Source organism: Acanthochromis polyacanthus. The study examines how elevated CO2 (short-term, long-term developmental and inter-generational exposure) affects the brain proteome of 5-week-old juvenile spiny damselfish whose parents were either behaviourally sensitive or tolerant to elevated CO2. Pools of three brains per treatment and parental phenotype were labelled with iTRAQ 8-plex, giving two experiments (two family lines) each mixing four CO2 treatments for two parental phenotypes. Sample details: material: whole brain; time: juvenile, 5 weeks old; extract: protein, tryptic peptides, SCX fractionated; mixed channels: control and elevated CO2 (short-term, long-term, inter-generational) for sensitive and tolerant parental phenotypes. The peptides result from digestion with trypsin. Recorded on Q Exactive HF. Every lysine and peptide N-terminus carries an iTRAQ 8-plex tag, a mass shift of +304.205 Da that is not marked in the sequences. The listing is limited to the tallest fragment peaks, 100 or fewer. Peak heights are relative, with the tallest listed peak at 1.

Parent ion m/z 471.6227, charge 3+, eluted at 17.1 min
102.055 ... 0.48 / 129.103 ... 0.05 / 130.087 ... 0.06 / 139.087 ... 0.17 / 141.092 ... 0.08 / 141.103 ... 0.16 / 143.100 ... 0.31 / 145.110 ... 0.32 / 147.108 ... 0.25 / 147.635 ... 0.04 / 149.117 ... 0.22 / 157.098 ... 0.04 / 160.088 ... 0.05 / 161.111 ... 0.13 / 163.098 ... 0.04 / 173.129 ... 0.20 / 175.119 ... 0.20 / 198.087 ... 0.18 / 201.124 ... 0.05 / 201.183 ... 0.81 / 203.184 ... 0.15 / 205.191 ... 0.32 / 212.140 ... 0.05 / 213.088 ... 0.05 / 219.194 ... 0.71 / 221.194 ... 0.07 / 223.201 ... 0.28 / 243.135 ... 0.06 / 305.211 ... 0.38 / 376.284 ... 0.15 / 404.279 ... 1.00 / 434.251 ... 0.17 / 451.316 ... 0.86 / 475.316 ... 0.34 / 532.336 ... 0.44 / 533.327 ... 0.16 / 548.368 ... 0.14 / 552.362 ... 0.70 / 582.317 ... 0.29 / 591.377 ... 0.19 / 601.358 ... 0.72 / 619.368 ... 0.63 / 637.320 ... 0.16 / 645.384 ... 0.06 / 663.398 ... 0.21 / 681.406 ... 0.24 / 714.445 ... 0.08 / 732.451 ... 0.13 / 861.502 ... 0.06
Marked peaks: imm E = 102.055 | int(SL-CO) = 173.129 | int(SL) = 201.124 | int(LE) = 243.135 | cleaved tag = 305.211 | a1 = 376.284 | b1 = 404.279 | y1 = 451.316 | b2 = 475.316 | b3 = 532.336 | y2 = 552.362 | a4 = 591.377 | b4-H2O = 601.358 | b4 = 619.368 | y3-H2O = 663.398 | y3 = 681.406 | b5-H2O = 714.445 | b5 = 732.451 | b6 = 861.502
Proposed peptide: VAGSLETK
How sure: 99%
Modified residues: only the fixed ones
Theoretical neutral mass: 1411.8496 Da
Precursor error: -2.4 ppm
Explained intensity: 55%
Cleavages seen: 7 of 7
Protein: Non-selective voltage-gated ion channel VDAC1 (A0A3Q1FGM4)
Position in protein: 54-61
Species: Acanthochromis polyacanthus
Precursor neutral mass: 1411.846 Da
Residues the ladder does not order: none